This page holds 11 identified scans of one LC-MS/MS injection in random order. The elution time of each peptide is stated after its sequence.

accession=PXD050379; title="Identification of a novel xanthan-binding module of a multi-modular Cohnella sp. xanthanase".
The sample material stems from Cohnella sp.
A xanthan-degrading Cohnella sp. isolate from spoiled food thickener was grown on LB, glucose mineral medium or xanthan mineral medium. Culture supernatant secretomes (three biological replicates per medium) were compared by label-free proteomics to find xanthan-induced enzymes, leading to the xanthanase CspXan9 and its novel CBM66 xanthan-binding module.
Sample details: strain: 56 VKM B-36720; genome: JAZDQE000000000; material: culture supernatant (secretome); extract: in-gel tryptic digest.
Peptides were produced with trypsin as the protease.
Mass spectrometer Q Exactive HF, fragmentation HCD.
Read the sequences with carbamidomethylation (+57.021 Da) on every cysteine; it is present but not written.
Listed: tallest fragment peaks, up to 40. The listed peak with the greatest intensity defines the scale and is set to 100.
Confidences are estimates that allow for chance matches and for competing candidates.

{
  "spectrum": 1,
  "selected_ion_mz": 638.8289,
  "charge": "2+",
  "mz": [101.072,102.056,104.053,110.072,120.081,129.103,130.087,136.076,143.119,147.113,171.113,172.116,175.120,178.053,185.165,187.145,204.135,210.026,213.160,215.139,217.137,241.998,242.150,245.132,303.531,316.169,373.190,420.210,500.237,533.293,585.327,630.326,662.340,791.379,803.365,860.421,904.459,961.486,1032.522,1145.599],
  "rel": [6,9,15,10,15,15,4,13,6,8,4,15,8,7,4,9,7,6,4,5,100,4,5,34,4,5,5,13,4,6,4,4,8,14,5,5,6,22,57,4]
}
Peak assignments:
102.06  imm(E)
104.05  imm(M)
129.10  y1-H2O
130.09  y1-NH3
143.12  int. GL-CO
147.11  y1
171.11  int. GL
204.14  y2
217.14  a2
242.15  int. IAG
245.13  b2
316.17  b3
373.19  b4
420.21  y4
533.29  y5
662.34  y6
791.38  y7
904.46  y8
961.49  y9
1032.52  y10
1145.60  y11
Sequences that fit: {"MIAGLEEISEGK": "very high, 99%"}
Recorded at 49.6 min

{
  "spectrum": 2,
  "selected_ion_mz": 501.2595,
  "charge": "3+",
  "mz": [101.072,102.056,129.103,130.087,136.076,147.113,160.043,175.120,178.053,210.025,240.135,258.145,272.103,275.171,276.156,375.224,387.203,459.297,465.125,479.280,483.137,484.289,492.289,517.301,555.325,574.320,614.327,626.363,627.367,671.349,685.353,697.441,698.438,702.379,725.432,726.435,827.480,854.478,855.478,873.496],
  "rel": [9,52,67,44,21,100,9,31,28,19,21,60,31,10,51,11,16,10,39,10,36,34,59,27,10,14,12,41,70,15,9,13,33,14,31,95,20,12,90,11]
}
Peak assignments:
101.07  imm(Q)
102.06  imm(E)
129.10  y1-H2O
130.09  y1-NH3
147.11  y1
258.15  y2-NH3
275.17  y2
387.20  b3
459.30  y4
574.32  y5
614.33  b5
671.35  b6
685.35  y6-NH3
702.38  y6
Sequences that fit: {"RETLNGEQDAIQK": "very high, 99%"}
Recorded at 28.9 min

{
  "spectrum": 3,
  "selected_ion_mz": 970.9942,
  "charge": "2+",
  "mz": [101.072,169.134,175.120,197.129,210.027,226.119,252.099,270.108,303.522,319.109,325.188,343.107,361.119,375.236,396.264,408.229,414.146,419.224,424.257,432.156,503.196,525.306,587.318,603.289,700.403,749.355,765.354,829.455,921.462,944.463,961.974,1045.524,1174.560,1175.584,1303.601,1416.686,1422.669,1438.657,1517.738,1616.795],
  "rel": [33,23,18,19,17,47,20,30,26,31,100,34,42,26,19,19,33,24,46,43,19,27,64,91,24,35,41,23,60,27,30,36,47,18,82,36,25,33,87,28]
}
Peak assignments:
101.07  imm(Q)
169.13  a2
175.12  y1
197.13  b2
226.12  int. PQ
325.19  b3
375.24  y3
396.26  a4
424.26  b4
525.31  b5
587.32  y5
700.40  y6
829.46  y7
921.46  y16++
944.46  y8
1045.52  y9
1174.56  y10
1303.60  y11
1416.69  y12
1517.74  y13
1616.80  y14
Sequences that fit: {"VPQVTIEETDELPDTVR": "very high, 99%"}
Recorded at 50.1 min

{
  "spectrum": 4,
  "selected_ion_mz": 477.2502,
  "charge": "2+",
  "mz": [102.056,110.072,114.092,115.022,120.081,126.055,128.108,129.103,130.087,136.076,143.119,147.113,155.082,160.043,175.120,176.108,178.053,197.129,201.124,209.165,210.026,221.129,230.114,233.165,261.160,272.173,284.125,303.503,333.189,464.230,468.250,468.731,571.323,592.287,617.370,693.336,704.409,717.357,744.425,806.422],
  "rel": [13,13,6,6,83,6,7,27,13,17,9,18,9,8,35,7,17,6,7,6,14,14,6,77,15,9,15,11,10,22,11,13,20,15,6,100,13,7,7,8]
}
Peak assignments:
120.08  imm(F)
175.12  y1
230.11  int. TQ
233.17  a2
261.16  b2
333.19  y3
464.23  y4
468.73  prec-NH3++
592.29  y5
693.34  y6
806.42  y7
Sequences that fit: {"FITQMSAR": "very high, 99%"}
Recorded at 37.4 min

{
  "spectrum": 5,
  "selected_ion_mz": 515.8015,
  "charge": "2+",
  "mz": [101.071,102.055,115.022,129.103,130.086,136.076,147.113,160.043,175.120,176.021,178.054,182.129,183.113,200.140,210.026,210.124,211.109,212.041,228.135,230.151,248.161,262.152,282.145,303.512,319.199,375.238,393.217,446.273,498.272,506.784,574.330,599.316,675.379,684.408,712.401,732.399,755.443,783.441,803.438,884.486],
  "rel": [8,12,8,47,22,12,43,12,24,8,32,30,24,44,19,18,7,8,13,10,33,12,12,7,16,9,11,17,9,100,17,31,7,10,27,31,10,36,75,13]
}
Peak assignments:
102.06  imm(E)
129.10  y1-H2O
130.09  y1-NH3
147.11  y1
230.15  y2-H2O
248.16  y2
319.20  y3
599.32  b5
684.41  a6
712.40  b6
755.44  a7
783.44  b7
884.49  b8
Sequences that fit: {"RDEVVIATK": "very high, 98%"}
Recorded at 29.5 min

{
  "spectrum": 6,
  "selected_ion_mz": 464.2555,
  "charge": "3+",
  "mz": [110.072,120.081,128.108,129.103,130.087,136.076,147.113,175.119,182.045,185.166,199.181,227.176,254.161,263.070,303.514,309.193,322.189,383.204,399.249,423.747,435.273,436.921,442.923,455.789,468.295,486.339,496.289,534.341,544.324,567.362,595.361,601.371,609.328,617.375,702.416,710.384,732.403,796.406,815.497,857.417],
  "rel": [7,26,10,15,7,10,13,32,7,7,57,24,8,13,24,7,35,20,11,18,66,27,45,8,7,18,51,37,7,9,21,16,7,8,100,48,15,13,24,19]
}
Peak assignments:
120.08  imm(F)
175.12  y1
254.16  b2
263.07  int. DM[Oxidation]
322.19  y2
383.20  b3
435.27  y3
442.92  prec-CH4SO+++
468.30  a4
496.29  b4
534.34  y4
567.36  a5
595.36  b5
617.38  y5-CH4SO
710.38  b6
732.40  y6-CH4SO
796.41  y6
857.42  b7
Sequences that fit: {"RPELVDM[Oxidation]VIFR": "very high, 99%"}
Recorded at 49.8 min

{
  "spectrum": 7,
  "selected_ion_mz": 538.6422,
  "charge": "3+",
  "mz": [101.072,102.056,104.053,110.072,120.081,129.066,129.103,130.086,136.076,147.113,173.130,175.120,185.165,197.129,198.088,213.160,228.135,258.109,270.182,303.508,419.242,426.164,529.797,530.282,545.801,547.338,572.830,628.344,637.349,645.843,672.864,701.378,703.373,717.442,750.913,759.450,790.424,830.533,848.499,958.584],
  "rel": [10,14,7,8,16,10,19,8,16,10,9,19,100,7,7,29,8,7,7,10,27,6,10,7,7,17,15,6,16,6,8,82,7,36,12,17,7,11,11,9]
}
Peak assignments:
101.07  imm(Q)
102.06  imm(E)
120.08  imm(F)
129.07  int. GA
175.12  y1
185.17  a2
213.16  b2
228.14  int. VGA
258.11  int. EQ
270.18  b3
419.24  y3
547.34  y4
572.83  y10++
628.34  y11-H2O++
637.35  y11++
672.86  y12++
701.38  y13++
717.44  y6
750.91  y14++
830.53  y7
958.58  y8
Sequences that fit: {"LVGAEGEQIGIKPFR": "very high, 99%"}
Recorded at 46.5 min

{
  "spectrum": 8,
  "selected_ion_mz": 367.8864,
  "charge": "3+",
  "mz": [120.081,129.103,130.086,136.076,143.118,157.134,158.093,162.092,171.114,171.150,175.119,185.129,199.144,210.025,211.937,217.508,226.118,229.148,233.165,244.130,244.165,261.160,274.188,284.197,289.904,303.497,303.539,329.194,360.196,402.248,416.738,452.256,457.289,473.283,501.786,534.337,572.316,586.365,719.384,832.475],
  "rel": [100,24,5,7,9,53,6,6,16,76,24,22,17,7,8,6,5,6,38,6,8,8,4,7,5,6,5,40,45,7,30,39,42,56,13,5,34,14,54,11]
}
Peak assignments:
120.08  imm(F)
143.12  int. VA-CO
157.13  int. AL-CO
158.09  y1-NH3
171.11  int. VA
171.15  a2
175.12  y1
185.13  int. AL
199.14  b2
229.15  y4++
233.17  int. LF-CO
244.13  int. DK
261.16  int. LF
284.20  int. VAL
329.19  y3
360.20  y6++
416.74  y7++
452.26  y8++
457.29  y4
501.79  y9++
572.32  y5
719.38  y6
832.48  y7
Sequences that fit: {"VVALFDKPGR": "very high, 99%"}
Recorded at 40.8 min

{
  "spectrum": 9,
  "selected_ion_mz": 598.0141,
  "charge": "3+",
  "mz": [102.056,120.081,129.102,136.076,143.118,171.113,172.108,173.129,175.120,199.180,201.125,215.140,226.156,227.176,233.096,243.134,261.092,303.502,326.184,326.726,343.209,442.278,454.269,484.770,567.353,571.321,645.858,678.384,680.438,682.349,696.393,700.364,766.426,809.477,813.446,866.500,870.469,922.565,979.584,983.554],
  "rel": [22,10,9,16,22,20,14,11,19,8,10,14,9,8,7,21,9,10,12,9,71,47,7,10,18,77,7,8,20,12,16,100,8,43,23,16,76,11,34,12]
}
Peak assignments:
102.06  imm(E)
143.12  int. IG-CO
171.11  int. IG
172.11  y3++
175.12  y1
199.18  int. LL-CO
215.14  int. LE-CO
226.16  b2
227.18  int. LL
243.13  int. LE
326.18  y3-NH3
343.21  y3
442.28  y4
454.27  b4
567.35  b5
571.32  y5
680.44  b6
682.35  y6-H2O
700.36  y6
809.48  b7
813.45  y7
870.47  y8
922.57  b8
979.58  b9
983.55  y9
Sequences that fit: {"PKDLLLEIGLEEVPAR": "very high, 99%"}
Recorded at 57.9 min

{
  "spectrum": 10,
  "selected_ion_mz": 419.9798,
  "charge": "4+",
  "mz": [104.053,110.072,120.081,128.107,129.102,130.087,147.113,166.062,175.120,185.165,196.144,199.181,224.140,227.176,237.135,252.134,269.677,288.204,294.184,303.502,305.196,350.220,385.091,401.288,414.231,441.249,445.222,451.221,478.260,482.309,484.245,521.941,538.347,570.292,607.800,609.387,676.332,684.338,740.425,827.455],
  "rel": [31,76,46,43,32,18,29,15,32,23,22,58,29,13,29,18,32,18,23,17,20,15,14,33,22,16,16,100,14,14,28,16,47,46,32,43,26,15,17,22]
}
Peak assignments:
104.05  imm(M)
110.07  imm(H)
175.12  y1
199.18  a2
227.18  b2
237.14  int. VH
269.68  y4++
288.20  y2
305.20  y5++
350.22  int. LVH
401.29  y3
414.23  y7++
451.22  y13+++
478.26  y9++
484.25  y14+++
521.94  y15+++
538.35  y4
570.29  y11-H2O++
607.80  y12++
609.39  y5
676.33  y13++
740.43  y6
827.46  y7
Sequences that fit: {"LLVHGSDGASMAHLLR": "very high, 99%"}
Recorded at 44.8 min

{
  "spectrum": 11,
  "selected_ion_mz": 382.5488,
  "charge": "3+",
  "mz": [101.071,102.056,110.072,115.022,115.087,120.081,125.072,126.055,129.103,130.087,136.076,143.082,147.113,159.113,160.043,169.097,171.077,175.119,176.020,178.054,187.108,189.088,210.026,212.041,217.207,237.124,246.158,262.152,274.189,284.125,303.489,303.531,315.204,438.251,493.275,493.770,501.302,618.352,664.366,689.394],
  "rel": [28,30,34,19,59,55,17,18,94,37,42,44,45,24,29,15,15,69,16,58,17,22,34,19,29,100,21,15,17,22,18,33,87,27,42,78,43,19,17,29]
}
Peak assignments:
101.07  imm(Q)
115.09  a2
125.07  b2-H2O
143.08  b2
175.12  y1
262.15  y2
438.25  y8++
493.28  y9-H2O++
493.77  y9-NH3++
618.35  y5
689.39  y6
Sequences that fit: {"AAQSVADKLSR": "very high, 99%"}
Recorded at 28.3 min